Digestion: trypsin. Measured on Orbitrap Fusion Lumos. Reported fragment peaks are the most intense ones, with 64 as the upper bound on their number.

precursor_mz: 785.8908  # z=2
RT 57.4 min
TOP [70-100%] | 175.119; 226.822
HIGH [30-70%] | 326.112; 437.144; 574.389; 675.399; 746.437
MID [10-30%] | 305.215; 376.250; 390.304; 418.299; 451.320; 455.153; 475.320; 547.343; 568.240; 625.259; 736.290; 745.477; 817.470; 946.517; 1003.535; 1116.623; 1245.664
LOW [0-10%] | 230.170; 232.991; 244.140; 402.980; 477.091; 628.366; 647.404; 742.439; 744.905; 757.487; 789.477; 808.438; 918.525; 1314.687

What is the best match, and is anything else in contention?
(+304.21)-IEQAAEGLEC(+47.98)R, 0.90

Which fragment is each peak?
175.119 -> y1, 305.215 -> cleaved tag, 326.112 -> y2, 390.304 -> a1, 418.299 -> b1, 437.144 -> y3-H2O, 455.153 -> y3, 547.343 -> b2, 568.240 -> y4, 625.259 -> y5, 647.404 -> a3, 675.399 -> b3, 736.290 -> y6-H2O, 746.437 -> b4, 789.477 -> a5, 817.470 -> b5, 918.525 -> a6, 946.517 -> b6, 1003.535 -> b7, 1116.623 -> b8, 1245.664 -> b9